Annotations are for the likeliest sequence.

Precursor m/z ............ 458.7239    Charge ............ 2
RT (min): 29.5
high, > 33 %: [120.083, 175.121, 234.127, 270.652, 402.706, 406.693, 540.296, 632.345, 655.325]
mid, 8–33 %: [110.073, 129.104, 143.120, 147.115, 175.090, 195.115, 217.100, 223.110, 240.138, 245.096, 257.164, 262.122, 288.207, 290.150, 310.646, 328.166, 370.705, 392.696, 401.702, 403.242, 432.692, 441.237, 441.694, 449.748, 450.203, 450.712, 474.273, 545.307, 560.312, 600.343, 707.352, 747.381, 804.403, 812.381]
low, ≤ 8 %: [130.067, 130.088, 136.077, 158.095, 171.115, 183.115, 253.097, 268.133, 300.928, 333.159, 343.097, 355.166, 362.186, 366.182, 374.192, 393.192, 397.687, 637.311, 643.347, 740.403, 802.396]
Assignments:
| m/z | ion |
|---|---|
| 175.12 | y1 +R |
| 290.15 | y2 +D |
| 540.30 | y4 +HL |
| 270.65 | y4++ |
| 655.33 | y5 +D |
| 328.17 | y5++ |
| 802.40 | y6 +F |
| 401.70 | y6++ |
| 262.12 | b2 +NF |
| 158.10 | y1-NH3 |
| 637.31 | y5-H2O |
| 392.70 | y6-H2O++ |
| 393.19 | y6-NH3++ |
| 245.10 | b2-NH3 |
| 234.13 | a2 |
| 366.18 | int DHL |
| 110.07 | immonium H |
| 120.08 | immonium F |
Proposed sequence: NFDHLDR (high, 99%)
Mods: none; Share of listed intensity explained: 39%; Bonds covered: 5 of 6; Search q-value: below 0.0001; Residues the ladder does not order: H4-L5

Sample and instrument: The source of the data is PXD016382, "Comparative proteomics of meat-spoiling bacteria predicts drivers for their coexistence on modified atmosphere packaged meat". Conditions of this sample: material: bacterial cells; medium: meat simulation medium; time: exponential growth phase. The peptides result from digestion with trypsin. Fragmentation was carried out by HCD, with Q Exactive HF-X as the instrument.